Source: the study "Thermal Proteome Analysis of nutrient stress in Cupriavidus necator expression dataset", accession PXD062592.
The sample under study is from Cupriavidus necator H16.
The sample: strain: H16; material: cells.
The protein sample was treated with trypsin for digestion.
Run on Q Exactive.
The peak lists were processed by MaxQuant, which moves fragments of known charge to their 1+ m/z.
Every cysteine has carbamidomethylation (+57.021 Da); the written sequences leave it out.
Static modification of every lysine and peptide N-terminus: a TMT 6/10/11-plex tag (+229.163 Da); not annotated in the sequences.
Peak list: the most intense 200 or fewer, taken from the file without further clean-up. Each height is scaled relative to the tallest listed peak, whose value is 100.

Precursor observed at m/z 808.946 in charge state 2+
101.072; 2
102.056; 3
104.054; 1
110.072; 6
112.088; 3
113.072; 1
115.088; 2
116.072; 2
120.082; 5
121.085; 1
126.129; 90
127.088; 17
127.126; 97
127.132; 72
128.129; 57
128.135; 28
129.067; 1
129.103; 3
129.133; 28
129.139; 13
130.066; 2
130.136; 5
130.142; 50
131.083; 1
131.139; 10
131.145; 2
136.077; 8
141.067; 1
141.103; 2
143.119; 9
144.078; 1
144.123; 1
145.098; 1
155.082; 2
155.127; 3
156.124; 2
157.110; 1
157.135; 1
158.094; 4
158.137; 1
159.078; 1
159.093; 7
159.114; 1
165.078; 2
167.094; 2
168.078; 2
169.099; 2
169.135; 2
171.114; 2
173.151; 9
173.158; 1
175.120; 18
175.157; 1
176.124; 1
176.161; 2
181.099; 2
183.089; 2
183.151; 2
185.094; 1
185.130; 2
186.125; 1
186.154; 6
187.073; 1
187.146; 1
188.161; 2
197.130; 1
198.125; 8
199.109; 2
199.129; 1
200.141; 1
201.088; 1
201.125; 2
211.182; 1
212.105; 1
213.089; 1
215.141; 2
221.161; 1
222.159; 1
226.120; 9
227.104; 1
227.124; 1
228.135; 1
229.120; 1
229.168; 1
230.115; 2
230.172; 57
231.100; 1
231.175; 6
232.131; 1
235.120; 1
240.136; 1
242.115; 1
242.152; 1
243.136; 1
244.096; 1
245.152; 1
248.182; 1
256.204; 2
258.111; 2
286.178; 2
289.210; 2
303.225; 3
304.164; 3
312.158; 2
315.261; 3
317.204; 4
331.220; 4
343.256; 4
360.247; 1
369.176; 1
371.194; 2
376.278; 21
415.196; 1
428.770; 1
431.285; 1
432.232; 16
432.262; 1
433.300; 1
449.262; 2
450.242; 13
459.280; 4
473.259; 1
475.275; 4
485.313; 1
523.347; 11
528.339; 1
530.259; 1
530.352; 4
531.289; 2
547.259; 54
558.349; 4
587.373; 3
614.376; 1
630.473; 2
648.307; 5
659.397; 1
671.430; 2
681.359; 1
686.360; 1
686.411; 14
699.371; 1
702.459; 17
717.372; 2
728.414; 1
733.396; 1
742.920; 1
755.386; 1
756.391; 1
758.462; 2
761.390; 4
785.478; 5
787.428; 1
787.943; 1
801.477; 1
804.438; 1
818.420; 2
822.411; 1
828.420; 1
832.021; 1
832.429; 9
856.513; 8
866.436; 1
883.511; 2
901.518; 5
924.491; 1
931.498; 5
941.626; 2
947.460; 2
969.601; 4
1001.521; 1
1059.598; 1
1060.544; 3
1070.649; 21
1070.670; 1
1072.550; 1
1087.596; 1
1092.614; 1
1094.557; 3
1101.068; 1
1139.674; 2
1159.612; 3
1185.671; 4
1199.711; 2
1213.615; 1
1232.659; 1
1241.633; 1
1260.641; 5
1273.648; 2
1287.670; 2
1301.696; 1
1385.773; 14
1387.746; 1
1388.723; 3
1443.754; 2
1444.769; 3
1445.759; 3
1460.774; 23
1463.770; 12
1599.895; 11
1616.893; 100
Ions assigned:
  376.28 y1 +K
  523.35 y2 +F
  686.41 y3 +Y
  785.48 y4 +V
  856.51 y5 +A
  969.60 y6 +I
  1070.65 y7 +T
  1185.67 y8 +D
  317.20 b1 +S
  432.23 b2 +D
  547.26 b3 +D
  648.31 b4 +T
  761.39 b5 +I
  832.43 b6 +A
  931.50 b7 +V
  1094.56 b8 +Y
  1241.63 b9 +F
  289.21 a1
  733.40 a5
  804.44 a6
  1616.89 prec
  286.18 internal TIA
  120.08 imm. F
  136.08 imm. Y
  230.17 tag ion
  126.13 reporter ion
  127.13 reporter ion
  127.13 reporter ion
  128.13 reporter ion
  128.14 reporter ion
  129.13 reporter ion
  129.14 reporter ion
  130.14 reporter ion
  130.14 reporter ion
  131.14 reporter ion
  131.15 reporter ion
  121.09 imm. F isotope
  231.18 tag ion isotope
Best candidate: SDDTIAVYFK
Reliability: good
Species: Cupriavidus necator
Observed mass: 1615.877 Da
Residues whose order the peaks leave open: none